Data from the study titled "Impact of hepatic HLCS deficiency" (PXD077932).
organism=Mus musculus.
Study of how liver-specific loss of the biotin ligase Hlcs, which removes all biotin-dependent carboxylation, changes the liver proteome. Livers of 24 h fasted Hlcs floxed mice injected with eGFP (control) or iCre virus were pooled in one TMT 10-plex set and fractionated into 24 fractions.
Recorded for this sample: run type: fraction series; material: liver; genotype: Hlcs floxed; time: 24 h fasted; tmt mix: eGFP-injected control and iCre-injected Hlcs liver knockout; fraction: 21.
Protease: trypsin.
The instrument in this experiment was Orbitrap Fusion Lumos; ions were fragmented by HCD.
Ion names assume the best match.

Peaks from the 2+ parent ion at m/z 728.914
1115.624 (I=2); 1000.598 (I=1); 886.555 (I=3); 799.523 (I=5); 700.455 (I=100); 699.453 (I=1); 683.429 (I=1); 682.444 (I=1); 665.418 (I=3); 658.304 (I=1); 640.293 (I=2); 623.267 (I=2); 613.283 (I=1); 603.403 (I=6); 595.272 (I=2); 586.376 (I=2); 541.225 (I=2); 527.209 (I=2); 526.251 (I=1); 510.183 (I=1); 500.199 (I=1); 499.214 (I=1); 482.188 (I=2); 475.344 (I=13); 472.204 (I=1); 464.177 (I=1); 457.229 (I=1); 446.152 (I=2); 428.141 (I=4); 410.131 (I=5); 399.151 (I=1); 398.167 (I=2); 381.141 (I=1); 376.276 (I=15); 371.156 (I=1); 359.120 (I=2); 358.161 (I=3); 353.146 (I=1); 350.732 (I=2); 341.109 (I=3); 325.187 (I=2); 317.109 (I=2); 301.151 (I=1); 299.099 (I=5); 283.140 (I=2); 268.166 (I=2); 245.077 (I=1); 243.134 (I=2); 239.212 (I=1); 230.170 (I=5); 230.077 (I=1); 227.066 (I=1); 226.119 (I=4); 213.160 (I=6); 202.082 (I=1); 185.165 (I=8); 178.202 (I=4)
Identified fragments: 185.165 = a2; 202.082 = int(NS); 213.160 = b2; 226.119 = int(PQ); 227.066 = int(ED-H2O); 230.077 = int(DN); 230.170 = whole tag; 243.134 = int(LE); 245.077 = int(ED); 283.140 = int(NSV-H2O); 299.099 = int(DNS-H2O); 301.151 = int(NSV); 317.109 = int(DNS); 325.187 = int(VPQ); 341.109 = int(EDN-H2O); 358.161 = int(LED); 359.120 = int(EDN); 376.276 = y1; 446.152 = int(EDNS); 457.229 = b4; 472.204 = int(LEDN); 475.344 = y2; 586.376 = y3-NH3; 603.403 = y3; 640.293 = b6-H2O; 658.304 = b6; 682.444 = y4-H2O; 683.429 = y4-NH3; 700.455 = y4; 799.523 = y5; 886.555 = y6; 1000.598 = y7; 1115.624 = y8
Peptide candidates: {"VLEDNSVPQVK[TMT6plex]": "confident, 99%"}
Modified residues: a TMT 6/10/11-plex tag on K11
Elemental formula: C61[13C]4H110N15[15N]O21
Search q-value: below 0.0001
Species: Mus musculus
Neutral mass: 1455.813 Da